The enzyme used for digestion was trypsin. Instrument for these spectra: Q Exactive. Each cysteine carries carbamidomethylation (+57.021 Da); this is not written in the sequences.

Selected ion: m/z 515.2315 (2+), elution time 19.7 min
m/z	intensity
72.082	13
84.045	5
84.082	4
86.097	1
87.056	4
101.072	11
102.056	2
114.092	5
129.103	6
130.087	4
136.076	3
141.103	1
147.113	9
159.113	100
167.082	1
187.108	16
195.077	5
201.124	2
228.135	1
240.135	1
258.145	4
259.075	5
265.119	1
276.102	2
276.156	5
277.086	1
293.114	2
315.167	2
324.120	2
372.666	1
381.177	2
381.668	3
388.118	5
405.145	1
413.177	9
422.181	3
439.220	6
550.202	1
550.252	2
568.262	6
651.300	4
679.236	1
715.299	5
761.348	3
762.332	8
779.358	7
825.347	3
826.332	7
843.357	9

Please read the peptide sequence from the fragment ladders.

Precursor m/z 515.2315, charge 2+, neutral mass 1028.448 Da.

y ions: C-terminus first, starting mass water plus a proton (19.018):
y1 147.113: +128.095 = K
y2 276.156: +129.043 = E
y3 439.220: +163.064 = Y
y4 568.262: +129.042 = E
y5 715.299: +147.037 = M(+15.99)
y6 843.357: +128.058 = Q
The last y ion falls 186.10 short of MH+, which corresponds to a gap that fits W, or S + V (order open)

b series read N-terminus first; origin at a proton (1.007):
b2 187.108: +186.101 = a gap that fits S + V (order open)
b3 315.167: +128.059 = Q

So far the sequence reads <186.101>QM[Oxidation]EYEK, with masses in place of the unread parts.

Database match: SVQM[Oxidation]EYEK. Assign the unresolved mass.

The gap of 186.101 is SV, calculated 186.100.
The peptide's calculated mass is 1028.448 Da.

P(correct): 0.99
Peak identities: 147.113 -> y1 | 276.156 -> y2 | 439.220 -> y3 | 568.262 -> y4 | 715.299 -> y5 | 843.357 -> y6 | 422.181 -> y6++ | 187.108 -> b2 | 315.167 -> b3 | 129.103 -> y1-H2O | 130.087 -> y1-NH3 | 258.145 -> y2-H2O | 550.252 -> y4-H2O | 651.300 -> y5-CH4SO | 779.358 -> y6-CH4SO | 825.347 -> y6-H2O | 826.332 -> y6-NH3 | 413.177 -> y6-H2O++ | 159.113 -> a2 | 228.135 -> internal-VQ | 259.075 -> internal-M[Oxidation]E-H2O | 265.119 -> internal-EY-CO | 276.102 -> internal-QM[Oxidation] | 277.086 -> internal-M[Oxidation]E | 293.114 -> internal-EY | 405.145 -> internal-QM[Oxidation]E | 72.082 -> imm(V) | 84.045 -> imm(E-H2O) | 84.082 -> imm(K-NH3) | 101.072 -> imm(Q) | 102.056 -> imm(E) | 136.076 -> imm(Y)